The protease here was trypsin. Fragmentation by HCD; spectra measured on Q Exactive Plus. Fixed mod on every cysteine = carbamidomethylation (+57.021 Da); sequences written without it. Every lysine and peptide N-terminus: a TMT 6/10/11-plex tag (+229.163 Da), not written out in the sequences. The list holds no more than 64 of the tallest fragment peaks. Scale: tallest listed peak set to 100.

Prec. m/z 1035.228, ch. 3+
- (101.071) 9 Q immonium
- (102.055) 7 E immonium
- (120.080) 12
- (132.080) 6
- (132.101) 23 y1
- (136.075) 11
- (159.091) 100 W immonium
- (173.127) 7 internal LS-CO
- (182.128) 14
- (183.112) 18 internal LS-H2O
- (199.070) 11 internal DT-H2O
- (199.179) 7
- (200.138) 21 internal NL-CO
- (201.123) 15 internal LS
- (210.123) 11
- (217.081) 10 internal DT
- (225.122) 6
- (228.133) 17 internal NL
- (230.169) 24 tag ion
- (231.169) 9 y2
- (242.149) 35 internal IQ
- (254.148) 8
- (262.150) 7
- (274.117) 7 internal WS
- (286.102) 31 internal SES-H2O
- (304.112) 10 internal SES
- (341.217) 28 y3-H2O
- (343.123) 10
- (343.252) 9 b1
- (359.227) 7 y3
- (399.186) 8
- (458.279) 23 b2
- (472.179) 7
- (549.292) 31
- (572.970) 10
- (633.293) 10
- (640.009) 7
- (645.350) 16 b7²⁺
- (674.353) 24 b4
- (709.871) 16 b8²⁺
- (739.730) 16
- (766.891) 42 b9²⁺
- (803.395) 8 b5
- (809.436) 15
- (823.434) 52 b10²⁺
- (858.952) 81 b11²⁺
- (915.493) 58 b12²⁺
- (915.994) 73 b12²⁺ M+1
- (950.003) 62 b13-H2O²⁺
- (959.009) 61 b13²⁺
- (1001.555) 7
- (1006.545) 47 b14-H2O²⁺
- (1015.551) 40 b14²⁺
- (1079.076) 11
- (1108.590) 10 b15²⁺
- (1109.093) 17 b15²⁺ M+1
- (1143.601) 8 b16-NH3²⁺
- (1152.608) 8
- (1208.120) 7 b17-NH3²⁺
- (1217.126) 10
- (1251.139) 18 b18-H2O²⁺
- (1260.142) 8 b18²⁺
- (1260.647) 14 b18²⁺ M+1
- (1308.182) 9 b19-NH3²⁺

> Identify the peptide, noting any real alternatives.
{"LDTDEEKENLALSLWSESLIQVL": "very strong"}

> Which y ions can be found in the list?
y1, y2 and y3.

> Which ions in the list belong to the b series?
b1, b2, b4, b5, b7, b8, b9, b10, b11, b12, b13, b14, b15 and b18.

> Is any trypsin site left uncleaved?
1 in total, after K7.